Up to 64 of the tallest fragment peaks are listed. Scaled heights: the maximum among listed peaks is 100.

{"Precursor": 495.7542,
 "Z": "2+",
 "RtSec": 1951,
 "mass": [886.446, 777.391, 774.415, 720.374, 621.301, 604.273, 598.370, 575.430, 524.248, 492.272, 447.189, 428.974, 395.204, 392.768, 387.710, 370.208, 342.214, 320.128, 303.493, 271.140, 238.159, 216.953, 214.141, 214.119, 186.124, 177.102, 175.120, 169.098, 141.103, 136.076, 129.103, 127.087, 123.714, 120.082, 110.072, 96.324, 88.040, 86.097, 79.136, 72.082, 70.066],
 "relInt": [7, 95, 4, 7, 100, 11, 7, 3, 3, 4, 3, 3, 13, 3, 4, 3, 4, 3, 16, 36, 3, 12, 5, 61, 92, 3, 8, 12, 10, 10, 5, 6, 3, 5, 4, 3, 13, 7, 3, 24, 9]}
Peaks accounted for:
- immonium P, 70.066
- immonium V, 72.082
- immonium Y, 136.076
- y1, 175.120
- a2, 186.124
- b2, 214.119
- b3, 271.140
- a4, 342.214
- b4, 370.208
- y3, 395.204
- internal PEGY, 447.189
- y4, 524.248
- y5-NH3, 604.273
- y5, 621.301
- y6, 720.374
- y7, 777.391
Peptide: NVGVPEGYR
Confidence in the match: 99%
Modified residues: none
Molecular formula: C43H67N13O14
Calculated mass: 989.4930 Da
Mass error: +0.8 ppm
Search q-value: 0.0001
Protein match: Bifunctional phosphoribosylaminoimidazole carboxylase/phosphoribosylaminoimidazole succinocarboxamide synthetase (Paics, Q9I7S8)
Residues: 117-125
Taxon: Drosophila melanogaster
Precursor neutral mass: 989.494 Da
Residues whose order the peaks leave open: N1-V2, G7-Y8

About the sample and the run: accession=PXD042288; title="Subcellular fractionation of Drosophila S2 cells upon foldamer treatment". The sample was sourced from Drosophila melanogaster. Conditions of this sample: material: cultured cells; medium: Schneider's Drosophila medium; time: 48 h. Digestion of the proteins employed trypsin. Setup: Q Exactive HF, HCD.